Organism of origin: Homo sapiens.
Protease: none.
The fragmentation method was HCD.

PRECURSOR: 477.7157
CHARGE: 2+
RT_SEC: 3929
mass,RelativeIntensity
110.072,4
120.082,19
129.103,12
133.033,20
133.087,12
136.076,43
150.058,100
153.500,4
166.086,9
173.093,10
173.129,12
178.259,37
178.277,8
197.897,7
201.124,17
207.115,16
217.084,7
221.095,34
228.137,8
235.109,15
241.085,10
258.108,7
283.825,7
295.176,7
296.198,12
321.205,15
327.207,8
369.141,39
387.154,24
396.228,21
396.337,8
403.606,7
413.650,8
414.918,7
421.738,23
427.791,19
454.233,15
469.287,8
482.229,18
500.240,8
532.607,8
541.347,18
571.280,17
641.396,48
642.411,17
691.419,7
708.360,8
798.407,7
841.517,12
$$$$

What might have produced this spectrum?
EEQIAYAM (prob. 0.99)

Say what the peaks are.
136.076 = imm Y; 150.058 = y_1; 221.095 = y_2; 241.085 = b_2-H2O; 369.141 = b_3-H2O; 387.154 = b_3; 482.229 = b_4-H2O; 500.240 = b_4; 571.280 = b_5

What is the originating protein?
26S proteasome non-ATPase regulatory subunit 4 (PSMD4, P55036), residues 284 to 291.

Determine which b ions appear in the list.
b3, b4 and b5.

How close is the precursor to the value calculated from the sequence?
m/z (calc) = 477.7155; error = +0.4 ppm.